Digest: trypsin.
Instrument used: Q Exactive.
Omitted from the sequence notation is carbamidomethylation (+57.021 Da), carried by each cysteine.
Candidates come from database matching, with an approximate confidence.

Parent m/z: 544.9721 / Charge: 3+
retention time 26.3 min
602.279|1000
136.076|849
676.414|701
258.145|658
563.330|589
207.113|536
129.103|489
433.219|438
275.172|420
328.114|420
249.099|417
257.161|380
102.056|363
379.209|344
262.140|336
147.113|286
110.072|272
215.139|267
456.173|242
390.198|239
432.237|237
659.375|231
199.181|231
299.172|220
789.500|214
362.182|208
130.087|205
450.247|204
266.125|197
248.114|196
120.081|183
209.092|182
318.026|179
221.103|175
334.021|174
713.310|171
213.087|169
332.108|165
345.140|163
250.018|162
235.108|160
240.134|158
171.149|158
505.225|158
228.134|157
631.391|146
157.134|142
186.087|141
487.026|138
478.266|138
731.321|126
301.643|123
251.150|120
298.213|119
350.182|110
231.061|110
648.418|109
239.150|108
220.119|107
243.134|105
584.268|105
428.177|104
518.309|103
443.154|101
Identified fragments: 147.113: y1+ +K, 275.172: y2+ +Q, 390.198: y3+ +D, 505.225: y4+ +D, 602.279: y5+ +P, 301.643: y5++, 731.321: y6+ +E, 266.125: b2+ +QH, 379.209: b3+ +L, 450.247: b4+ +A, 563.330: b5+ +L, 676.414: b6+ +L, 789.500: b7+ +L, 129.103: y1-H2O+, 130.087: y1-NH3+, 257.161: y2-H2O+, 258.145: y2-NH3+, 584.268: y5-H2O+, 713.310: y6-H2O+, 248.114: b2-H2O+, 249.099: b2-NH3+, 362.182: b3-NH3+, 432.237: b4-H2O+, 433.219: b4-NH3+, 648.418: a6+, 213.087: PD internal, 215.139: LE-CO internal, 231.061: DD internal, 243.134: LE internal, 251.150: HL internal, 298.213: LAL internal, 328.114: PDD internal, 456.173: PDDQ internal, 102.056: immonium E, 110.072: immonium H
Peptide call: QHLALLLLEPDDQK (confident)
Monoisotopic mass: 1631.8883 Da
Precursor mass error: +3.8 ppm
Intensity explained: 64%
Cleavages seen: 12 of 13
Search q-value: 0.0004
Measured neutral mass: 1631.894 Da
Order not shown by the fragments: Q1-H2